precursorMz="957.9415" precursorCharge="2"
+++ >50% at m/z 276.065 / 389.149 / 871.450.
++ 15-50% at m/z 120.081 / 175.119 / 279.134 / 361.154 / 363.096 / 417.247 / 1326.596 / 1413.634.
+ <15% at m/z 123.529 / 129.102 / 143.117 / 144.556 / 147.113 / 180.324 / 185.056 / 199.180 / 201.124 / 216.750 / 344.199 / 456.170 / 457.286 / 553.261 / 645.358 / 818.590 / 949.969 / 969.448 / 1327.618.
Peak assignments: 175.119 y1 | 417.247 y3 | 645.358 y5 | 871.450 y7 | 1326.596 y11 | 1413.634 y12 | 276.065 b2 | 389.149 b3 | 969.448 y8-17 | 361.154 a3 | 201.124 internal IS | 456.170 internal PEND
What it could be:
#1 C[Carbamidomethyl]DLISPENDPEIDIER (99%)
Precursor error: +0.4 ppm
Backbone bonds with an ion: 8 of 15
Protein: GNAT-family acetyltransferase (PMI1838, B4EZS6)
Organism: Proteus mirabilis
Observed mass: 1913.868 Da
Order not fixed by the main ion series: C1-D2, P6-D9, P10-E11, I12-D13, I14-E15

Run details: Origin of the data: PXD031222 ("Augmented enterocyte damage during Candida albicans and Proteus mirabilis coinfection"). The study's record names Candida albicans and Proteus mirabilis HI4320. Recorded for this sample: strain: HI4320; medium: KBM cell culture medium; treatment: none (unconditioned medium); time: 5 h. Protease: trypsin. The mass spectrometer used for acquisition was Q Exactive HF.